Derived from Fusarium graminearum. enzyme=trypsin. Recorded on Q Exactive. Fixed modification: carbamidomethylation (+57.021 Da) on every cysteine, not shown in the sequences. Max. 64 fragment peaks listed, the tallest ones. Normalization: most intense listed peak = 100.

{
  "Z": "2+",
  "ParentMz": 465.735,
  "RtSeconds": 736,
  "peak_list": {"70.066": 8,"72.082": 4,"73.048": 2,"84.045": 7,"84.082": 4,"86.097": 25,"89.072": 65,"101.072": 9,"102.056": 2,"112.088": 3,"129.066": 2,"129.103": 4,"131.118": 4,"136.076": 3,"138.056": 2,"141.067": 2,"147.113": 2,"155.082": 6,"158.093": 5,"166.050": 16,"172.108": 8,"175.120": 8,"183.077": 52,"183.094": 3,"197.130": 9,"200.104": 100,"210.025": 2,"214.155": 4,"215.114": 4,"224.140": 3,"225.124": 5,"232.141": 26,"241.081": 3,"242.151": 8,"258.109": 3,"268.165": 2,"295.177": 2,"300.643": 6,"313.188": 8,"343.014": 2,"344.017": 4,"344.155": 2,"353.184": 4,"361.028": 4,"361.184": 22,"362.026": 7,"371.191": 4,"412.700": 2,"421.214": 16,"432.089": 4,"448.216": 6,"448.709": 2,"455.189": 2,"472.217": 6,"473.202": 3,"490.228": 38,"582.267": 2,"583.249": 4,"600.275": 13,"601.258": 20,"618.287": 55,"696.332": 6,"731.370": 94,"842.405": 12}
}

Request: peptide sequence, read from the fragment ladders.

A precursor at m/z 465.735 with charge 2+ means a neutral mass of 929.455 Da.

y ladder, read from the C-terminal end, beginning with water plus a proton (19.018):
y1 175.120: +156.102 = R
y2 232.141: +57.021 = G
y3 361.184: +129.043 = E
y4 490.228: +129.044 = E
y5 618.287: +128.059 = Q
y6 731.370: +113.083 = L/I
Subtract the last y ion from the whole peptide (MH+): 199.09 = a gap consistent with A + Q

b ions: N-terminus first, starting mass one proton (1.007):
b2 200.104: +199.097 = a gap consistent with A + Q
b3 313.188: +113.084 = L/I

Result: <199.097>LQEEGR, incomplete where a mass is shown. I and L are not distinguished.

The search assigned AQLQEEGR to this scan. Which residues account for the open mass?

The gap of 199.097 is AQ, calculated 199.096.
Calculated mass 929.457 Da; observed 929.455 Da.

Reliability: very strong
Identified fragments:
84.045	immonium E-H2O
86.097	immonium L/I
101.072	immonium Q
102.056	immonium E
112.088	immonium R-NH3
158.093	y1-NH3
172.108	a2
175.120	y1
183.077	b2-NH3
200.104	b2
214.155	internal-QL-CO
215.114	y2-NH3
232.141	y2
242.151	internal-QL
258.109	internal-QE
295.177	b3-H2O
300.643	y5-H2O++
313.188	b3
344.155	y3-NH3
353.184	internal-LQE-H2O
361.184	y3
371.191	internal-LQE
421.214	y7-H2O++
472.217	y4-H2O
473.202	y4-NH3
490.228	y4
600.275	y5-H2O
601.258	y5-NH3
618.287	y5
731.370	y6
842.405	y7-NH3